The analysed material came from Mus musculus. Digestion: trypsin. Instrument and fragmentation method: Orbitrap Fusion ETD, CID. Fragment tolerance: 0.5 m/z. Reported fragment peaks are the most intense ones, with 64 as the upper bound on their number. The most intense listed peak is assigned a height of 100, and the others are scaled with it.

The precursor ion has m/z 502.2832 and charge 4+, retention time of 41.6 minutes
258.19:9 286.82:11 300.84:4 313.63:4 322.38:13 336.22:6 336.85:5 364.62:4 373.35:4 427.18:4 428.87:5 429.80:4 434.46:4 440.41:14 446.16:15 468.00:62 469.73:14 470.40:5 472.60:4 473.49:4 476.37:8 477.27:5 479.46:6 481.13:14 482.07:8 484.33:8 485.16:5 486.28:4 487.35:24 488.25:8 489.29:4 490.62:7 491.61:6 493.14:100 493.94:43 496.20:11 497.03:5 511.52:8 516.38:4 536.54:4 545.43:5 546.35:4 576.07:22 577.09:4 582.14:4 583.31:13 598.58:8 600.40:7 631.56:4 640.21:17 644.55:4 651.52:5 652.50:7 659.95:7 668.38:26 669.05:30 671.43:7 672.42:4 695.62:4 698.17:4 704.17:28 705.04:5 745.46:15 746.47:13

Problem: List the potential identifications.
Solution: C(cam)VKVLAGQEYAAKIINTK (prob. 0.99)

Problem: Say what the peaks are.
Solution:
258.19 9 ?
286.82 11 ?
300.84 4 ?
313.63 4 ?
322.38 13 ?
336.22 6 ?
336.85 5 ?
364.62 4 ?
373.35 4 ?
427.18 4 ?
428.87 5 ?
429.80 4 ?
434.46 4 ?
440.41 14 ?
446.16 15 y12^3+
468.00 62 ?
469.73 14 y13^3+
470.40 5 ?
472.60 4 ?
473.49 4 ?
476.37 8 ?
477.27 5 ?
479.46 6 ?
481.13 14 ?
482.07 8 ?
484.33 8 b9-H2O^2+
485.16 5 ?
486.28 4 ?
487.35 24 b4
488.25 8 b4 iso1
489.29 4 ?
490.62 7 ?
491.61 6 ?
493.14 100 b9^2+
493.94 43 ?
496.20 11 ?
497.03 5 ?
511.52 8 y9^2+ or b14^3+
516.38 4 ?
536.54 4 ?
545.43 5 ?
546.35 4 ?
576.07 22 y10^2+
577.09 4 ?
582.14 4 ?
583.31 13 b5-NH3 or y16^3+
598.58 8 ?
600.40 7 b5
631.56 4 ?
640.21 17 y11^2+
644.55 4 ?
651.52 5 ?
652.50 7 ?
659.95 7 ?
668.38 26 y12^2+
669.05 30 ?
671.43 7 b6
672.42 4 b6 iso1
695.62 4 ?
698.17 4 ?
704.17 28 y13^2+
705.04 5 ?
745.46 15 ?
746.47 13 ?

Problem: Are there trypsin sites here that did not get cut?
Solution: Cleavage was missed after K3 and K13, for a total of 2.

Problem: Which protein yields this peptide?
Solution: Calcium/calmodulin-dependent protein kinase type II subunit alpha (Camk2a, P11798), residues 30 to 47.

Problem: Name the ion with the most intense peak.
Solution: Peak at m/z 493.14, assigned b9^2+: the first 9 residues (CVKVLAGQE), charge 2+.